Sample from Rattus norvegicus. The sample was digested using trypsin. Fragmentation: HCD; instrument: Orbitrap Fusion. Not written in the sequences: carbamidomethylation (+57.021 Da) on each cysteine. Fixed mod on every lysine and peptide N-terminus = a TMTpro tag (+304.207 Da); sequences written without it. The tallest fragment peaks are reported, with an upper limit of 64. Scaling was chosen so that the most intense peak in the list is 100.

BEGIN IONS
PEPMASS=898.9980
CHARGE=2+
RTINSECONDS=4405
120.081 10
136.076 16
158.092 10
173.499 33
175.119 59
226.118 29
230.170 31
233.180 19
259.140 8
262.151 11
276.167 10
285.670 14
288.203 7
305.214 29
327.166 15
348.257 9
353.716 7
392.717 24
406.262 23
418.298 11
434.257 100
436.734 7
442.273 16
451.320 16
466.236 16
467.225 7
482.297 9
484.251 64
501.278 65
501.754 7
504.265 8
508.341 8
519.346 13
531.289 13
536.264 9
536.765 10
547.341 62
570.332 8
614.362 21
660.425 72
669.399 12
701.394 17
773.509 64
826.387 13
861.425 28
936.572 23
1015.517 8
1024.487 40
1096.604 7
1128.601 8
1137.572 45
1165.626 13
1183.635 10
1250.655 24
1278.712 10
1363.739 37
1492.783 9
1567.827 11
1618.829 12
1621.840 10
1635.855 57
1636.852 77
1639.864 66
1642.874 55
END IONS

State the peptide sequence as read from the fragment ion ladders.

Charge 2+ and m/z 898.9980 put the neutral mass of the precursor at 1795.981 Da.

y ladder, read from the C-terminal end, beginning with water plus a proton (19.018):
y1 175.119: +156.101 = R
y2 276.167: +101.048 = T
y4 501.278: +225.111 = a gap (could be P + Q, in either order)
y5 614.362: +113.084 = L/I
y6 701.394: +87.032 = S
y7 861.425: +160.031 = C(+57.02)
y8 1024.487: +163.062 = Y
y9 1137.572: +113.085 = L/I
y10 1250.655: +113.083 = L/I
y11 1363.739: +113.084 = L/I
Subtracting the last y ion from MH+: 433.25 = E with the terminal +304.21

We read the b series from the N-terminus, starting from a proton (1.007):
b1 434.257: +433.250 = E with the terminal +304.21
b2 547.341: +113.084 = L/I
b3 660.425: +113.084 = L/I
b4 773.509: +113.084 = L/I
b5 936.572: +163.063 = Y
b6 1096.604: +160.032 = C(+57.02)
b7 1183.635: +87.031 = S

Putting the steps together: ELLLYCSL[225.111 Da]TR. This is not a full sequence. L stands for leucine or isoleucine, which have the same mass.

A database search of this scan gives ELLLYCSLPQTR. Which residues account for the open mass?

PQ accounts for the 225.111 gap (calc. 225.111).
The whole peptide comes to 1795.983 Da, against 1795.981 measured.

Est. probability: 99%
Marked peaks:
Imm-Y: 136.076
y1-NH3: 158.092
y1: 175.119
int PQ: 226.118
y2-NH3: 259.140
y2: 276.167
cleaved tag: 305.214
int PQT: 327.166
a1: 406.262
b1: 434.257
y4-NH3: 484.251
y4: 501.278
a2: 519.346
b2: 547.341
y5: 614.362
b3: 660.425
y6: 701.394
b4: 773.509
y7: 861.425
b5: 936.572
y8: 1024.487
b6: 1096.604
y9: 1137.572
b7-H2O: 1165.626
b7: 1183.635
y10: 1250.655
b8-H2O: 1278.712
y11: 1363.739
Likely co-fragmented peptide: HQVDM[Oxidation]ASYQDAIQQLDNELR [z=3] - y2 288.203, y4 531.289, b2 570.332, b3 669.399, y8 1015.517, y9 1128.601